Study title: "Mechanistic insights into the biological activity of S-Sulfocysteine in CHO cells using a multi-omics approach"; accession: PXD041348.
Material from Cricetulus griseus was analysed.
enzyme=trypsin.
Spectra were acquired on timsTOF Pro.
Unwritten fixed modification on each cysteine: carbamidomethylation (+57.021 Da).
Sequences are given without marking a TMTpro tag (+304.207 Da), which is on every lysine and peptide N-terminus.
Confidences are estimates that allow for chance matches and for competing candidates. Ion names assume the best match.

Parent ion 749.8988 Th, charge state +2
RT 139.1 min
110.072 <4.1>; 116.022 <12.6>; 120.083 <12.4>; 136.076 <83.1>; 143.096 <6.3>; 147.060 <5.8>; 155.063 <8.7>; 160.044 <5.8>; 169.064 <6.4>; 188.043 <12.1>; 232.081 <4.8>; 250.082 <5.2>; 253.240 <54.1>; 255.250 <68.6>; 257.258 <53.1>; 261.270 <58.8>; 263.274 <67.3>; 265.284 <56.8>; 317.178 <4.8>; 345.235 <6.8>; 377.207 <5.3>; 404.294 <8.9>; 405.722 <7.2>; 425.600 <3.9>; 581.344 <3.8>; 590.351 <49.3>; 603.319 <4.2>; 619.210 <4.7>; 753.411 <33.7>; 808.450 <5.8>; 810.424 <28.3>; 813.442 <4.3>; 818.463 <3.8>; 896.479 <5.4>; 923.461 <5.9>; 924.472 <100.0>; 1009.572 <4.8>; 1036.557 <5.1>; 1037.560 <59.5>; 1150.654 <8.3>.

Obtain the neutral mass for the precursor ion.
Multiplying (m/z − 1.00728) by 2 gives a neutral mass of 1497.783 Da.

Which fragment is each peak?
* 136.076 = immonium Y
* 250.082 = y2
* 590.351 = b3
* 753.411 = b4
* 810.424 = b5
* 896.479 = a6
* 924.472 = b6
* 1037.560 = b7
* 1150.654 = b8

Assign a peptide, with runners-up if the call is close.
  VDAYGNLLVCA (99%)

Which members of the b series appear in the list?
b3, b4, b5, b6, b7 and b8.

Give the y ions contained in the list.
y2.

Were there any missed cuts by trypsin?
No, none.